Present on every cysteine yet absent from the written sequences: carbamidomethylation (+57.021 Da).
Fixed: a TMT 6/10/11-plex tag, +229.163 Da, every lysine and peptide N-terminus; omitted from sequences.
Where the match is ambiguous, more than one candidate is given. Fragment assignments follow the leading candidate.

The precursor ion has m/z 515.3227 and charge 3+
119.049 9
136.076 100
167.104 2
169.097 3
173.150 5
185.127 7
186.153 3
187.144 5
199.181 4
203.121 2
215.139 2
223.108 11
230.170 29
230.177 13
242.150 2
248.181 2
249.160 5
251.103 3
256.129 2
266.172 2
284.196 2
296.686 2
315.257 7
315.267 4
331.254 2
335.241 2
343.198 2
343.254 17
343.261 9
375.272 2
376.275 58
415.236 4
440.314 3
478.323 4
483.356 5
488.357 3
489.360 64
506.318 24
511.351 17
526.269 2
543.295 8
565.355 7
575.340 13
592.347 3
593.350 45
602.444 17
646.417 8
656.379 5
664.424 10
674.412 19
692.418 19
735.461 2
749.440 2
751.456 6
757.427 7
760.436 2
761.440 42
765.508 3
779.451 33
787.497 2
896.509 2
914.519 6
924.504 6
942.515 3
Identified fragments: 136.076 is immonium Y, 223.108 is int YS-CO, 230.170 is intact tag, 251.103 is int YS, 315.257 is a1, 343.254 is b1, 376.275 is y1, 478.323 is a2, 489.360 is y2, 506.318 is b2, 565.355 is a3, 575.340 is b3-H2O, 592.347 is y8-H2O++, 593.350 is b3, 602.444 is y3, 664.424 is a4, 674.412 is b4-H2O, 692.418 is b4, 751.456 is a5, 761.440 is b5-H2O, 765.508 is y4, 779.451 is b5, 914.519 is a6, 924.504 is b6-H2O, 942.515 is b6
Best match: LYSVSYLLK
Estimated confidence: secure
PTMs: only the fixed ones | Mass error: +2.3 ppm | Matched intensity: 77% | Backbone bonds with an ion: 8 of 8 | Protein match: Filamin-A (FLNA, P21333) | Organism: Homo sapiens | Measured neutral mass: 1542.946 Da

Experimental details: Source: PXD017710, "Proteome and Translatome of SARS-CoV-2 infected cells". The analysed material came from Homo sapiens. Conditions of this sample: run type: fraction series; material: cells; fraction: 8. Protein digestion was performed with trypsin. Instrument: Q Exactive HF (fragmentation by HCD).